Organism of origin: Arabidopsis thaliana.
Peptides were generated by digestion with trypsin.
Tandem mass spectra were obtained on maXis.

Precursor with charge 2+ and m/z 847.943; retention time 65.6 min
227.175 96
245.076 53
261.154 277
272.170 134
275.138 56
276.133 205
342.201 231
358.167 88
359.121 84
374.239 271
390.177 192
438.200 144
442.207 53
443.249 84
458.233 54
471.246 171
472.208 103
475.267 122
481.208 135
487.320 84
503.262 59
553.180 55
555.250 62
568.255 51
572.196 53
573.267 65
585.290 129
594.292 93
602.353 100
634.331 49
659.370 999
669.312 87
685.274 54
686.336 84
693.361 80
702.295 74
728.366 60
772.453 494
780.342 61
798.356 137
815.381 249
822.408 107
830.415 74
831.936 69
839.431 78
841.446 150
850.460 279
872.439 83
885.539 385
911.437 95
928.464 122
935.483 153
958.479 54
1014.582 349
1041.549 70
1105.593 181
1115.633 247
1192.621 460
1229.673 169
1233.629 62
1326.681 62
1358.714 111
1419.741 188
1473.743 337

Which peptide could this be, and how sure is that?
#1 FQNISGLLEVLC(cam)SSK: 99%

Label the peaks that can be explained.
276.133 -> b2, 342.201 -> internal LEV, 390.177 -> b3, 475.267 -> a4, 481.208 -> y4, 503.262 -> b4, 573.267 -> b5-NH3, 594.292 -> y5, 693.361 -> y6, 822.408 -> y7, 839.431 -> prec-NH3²⁺, 935.483 -> y8, 1105.593 -> y10, 1192.621 -> y11, 1419.741 -> y13